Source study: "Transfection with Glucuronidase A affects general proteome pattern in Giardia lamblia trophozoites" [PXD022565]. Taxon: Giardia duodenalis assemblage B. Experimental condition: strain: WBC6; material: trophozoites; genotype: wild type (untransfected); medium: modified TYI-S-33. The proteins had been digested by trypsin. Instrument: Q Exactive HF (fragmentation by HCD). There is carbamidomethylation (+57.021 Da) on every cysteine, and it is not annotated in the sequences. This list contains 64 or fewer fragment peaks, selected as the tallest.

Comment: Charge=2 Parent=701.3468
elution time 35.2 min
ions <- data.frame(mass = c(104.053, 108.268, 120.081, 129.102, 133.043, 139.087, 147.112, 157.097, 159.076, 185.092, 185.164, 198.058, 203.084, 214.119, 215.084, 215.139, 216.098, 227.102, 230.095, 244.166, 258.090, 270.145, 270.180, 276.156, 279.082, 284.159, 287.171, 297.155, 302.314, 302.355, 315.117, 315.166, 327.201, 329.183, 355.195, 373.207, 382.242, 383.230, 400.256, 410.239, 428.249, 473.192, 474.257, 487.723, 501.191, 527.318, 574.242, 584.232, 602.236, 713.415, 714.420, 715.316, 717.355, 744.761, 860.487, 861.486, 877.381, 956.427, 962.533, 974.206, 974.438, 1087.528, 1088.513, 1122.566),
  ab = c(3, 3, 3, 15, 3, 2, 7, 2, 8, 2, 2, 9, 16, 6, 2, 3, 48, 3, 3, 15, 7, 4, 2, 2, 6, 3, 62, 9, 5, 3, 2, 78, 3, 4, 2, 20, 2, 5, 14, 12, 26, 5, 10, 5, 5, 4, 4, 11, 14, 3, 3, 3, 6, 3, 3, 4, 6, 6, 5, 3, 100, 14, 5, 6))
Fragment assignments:
| m/z | ion |
|---|---|
| 147.112 | y1 +K |
| 276.156 | y2 +E |
| 373.207 | y3 +P |
| 474.257 | y4 +T |
| 717.355 | y6 +GW |
| 877.381 | y7 +C |
| 974.438 | y8 +P |
| 487.723 | y8++ |
| 1087.528 | y9 +I |
| 159.076 | b2 +TG |
| 216.098 | b3 +G |
| 315.166 | b4 +V |
| 428.249 | b5 +I |
| 129.102 | y1-H2O |
| 355.195 | y3-H2O |
| 956.427 | y8-H2O |
| 297.155 | b4-H2O |
| 410.239 | b5-H2O |
| 287.171 | a4 |
| 400.256 | a5 |
| 157.097 | int GV |
| 214.119 | int GGV |
| 227.102 | int PE |
| 230.095 | int PC-CO |
| 258.090 | int PC |
| 270.180 | int GVI |
| 327.201 | int GGVI |
| 501.191 | int PCGW |
| 602.236 | int PCGWT |
| 133.043 | imm C(cam) |
Call: TGGVIPCGWTPEK [0.99]
Mods: only the fixed ones
Elemental formula: C62H96N16O19S
Matched intensity: 76%
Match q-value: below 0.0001
Residues whose order the peaks leave open: T1-G2, G8-W9